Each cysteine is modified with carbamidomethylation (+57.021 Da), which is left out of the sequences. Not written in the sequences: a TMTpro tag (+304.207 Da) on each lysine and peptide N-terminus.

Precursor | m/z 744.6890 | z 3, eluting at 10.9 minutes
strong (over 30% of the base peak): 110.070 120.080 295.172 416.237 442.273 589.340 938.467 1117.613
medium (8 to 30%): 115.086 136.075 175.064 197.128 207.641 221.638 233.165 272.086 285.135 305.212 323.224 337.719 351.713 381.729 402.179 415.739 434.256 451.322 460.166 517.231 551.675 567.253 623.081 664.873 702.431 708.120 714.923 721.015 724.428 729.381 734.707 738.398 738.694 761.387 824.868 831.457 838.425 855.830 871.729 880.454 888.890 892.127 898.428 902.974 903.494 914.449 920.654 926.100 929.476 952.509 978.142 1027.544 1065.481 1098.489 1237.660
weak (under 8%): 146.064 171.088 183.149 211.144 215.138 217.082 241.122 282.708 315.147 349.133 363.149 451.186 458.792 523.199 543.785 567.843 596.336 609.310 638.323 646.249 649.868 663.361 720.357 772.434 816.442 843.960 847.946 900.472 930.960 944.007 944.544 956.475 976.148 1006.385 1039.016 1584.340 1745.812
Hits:
1. HFIEITDDQFDFHTY (0.98)
Calculated mass: 2231.0496 Da | Precursor error: -2.0 ppm | Intensity explained: 37% | Backbone bonds with an ion: 7 of 14 | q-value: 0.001 | Organism: Homo sapiens | Measured neutral mass: 2231.045 Da | Peptide ends: one end was not made by the enzyme | Stretches of unproven order: T6-D8, Q9-D11, F12-Y15
Fragment ions:
Imm-F: 120.080
b1+: 442.273
b4++: 416.237
b2+: 589.340
Imm-H: 110.070
b2++: 295.172
b3++: 351.713
b4+: 831.457
y3-H2O+: 402.179
parent-H2O+++: 738.694
cleaved tag: 305.212
y4+: 567.253
b3+: 702.431
b1++: 221.638
Imm-Y: 136.075
int TDDQ: 460.166
b12-NH3++: 898.428
b8++: 638.323
b5+: 944.544

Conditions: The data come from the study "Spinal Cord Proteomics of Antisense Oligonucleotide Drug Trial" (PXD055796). The biological source of the sample is Homo sapiens. Urea lysis, LysC/trypsin digestion, HLB desalting, TMT labelling with a pooled internal standard per batch, high-pH reversed-phase offline fractionation, nano C18 180-min gradient, data-dependent HCD MS/MS on Orbitrap Astral. Conditions of this sample: run type: fraction series; material: spinal cord tissue; extract: high-pH reversed-phase peptide fraction; fraction: 62. Protease used: trypsin. Acquisition: HCD on Orbitrap Astral.